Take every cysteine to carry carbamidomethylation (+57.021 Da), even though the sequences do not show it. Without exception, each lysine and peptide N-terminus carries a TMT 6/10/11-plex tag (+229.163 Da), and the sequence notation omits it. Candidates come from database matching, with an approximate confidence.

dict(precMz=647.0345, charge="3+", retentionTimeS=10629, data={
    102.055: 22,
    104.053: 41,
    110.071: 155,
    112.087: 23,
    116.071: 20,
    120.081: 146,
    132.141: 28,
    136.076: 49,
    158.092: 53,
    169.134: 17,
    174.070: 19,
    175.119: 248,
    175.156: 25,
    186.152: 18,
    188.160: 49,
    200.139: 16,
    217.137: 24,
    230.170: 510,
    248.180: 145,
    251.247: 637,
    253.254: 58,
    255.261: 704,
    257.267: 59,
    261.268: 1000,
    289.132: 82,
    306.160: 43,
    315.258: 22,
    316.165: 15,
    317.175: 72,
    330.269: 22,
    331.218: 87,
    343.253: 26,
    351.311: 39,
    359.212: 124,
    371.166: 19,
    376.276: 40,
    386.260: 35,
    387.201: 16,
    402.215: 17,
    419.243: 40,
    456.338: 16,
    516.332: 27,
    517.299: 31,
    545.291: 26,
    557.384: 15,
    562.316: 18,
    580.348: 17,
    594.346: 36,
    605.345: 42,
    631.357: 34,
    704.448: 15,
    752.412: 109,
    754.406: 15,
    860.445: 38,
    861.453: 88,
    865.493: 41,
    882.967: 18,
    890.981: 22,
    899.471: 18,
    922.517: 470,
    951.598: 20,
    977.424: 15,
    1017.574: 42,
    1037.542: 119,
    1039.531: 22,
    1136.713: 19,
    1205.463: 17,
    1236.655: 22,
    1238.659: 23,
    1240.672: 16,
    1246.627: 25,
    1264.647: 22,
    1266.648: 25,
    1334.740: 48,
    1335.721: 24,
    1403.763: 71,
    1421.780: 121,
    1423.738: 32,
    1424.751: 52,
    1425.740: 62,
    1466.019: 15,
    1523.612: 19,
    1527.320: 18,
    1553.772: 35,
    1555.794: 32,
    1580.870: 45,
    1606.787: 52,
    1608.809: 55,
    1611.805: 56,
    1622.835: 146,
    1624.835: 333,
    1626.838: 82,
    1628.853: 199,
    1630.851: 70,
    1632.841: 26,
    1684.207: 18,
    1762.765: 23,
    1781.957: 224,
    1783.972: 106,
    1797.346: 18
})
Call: EWKDGLFSVIMR [tentative]; else EWKDGLFSVLMR [tentative]
The sequence fits with Ile and with Leu.
Interpreted peaks for the leading candidate:
102.055  E immonium
104.053  M immonium
112.087  R-NH3 immonium
120.081  F immonium
158.092  y1-NH3
175.119  y1
230.170  whole tag
289.132  y2-NH3
306.160  y2
331.218  a1
359.212  b1
402.215  y3-NH3
419.243  y3
517.299  a2
545.291  b2
594.346  b6(2+)
605.345  y5
752.412  y6
865.493  y7
922.517  y8
1017.574  b4
1037.542  y9
1334.740  b7
1403.763  b8-H2O
1421.780  b8
1580.870  y11

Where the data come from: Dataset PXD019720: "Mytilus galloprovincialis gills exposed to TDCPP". The biological source of the sample is Mytilus galloprovincialis. Sample details: run type: fraction series; material: gills; mixed conditions: control, solvent control (acetone) and TDCPP 10 µg/L at 7 and 28 days; extract: high pH reversed-phase peptide fraction; fraction: fraction 8. The proteins had been digested by trypsin. The peptides were measured on LTQ Orbitrap Elite.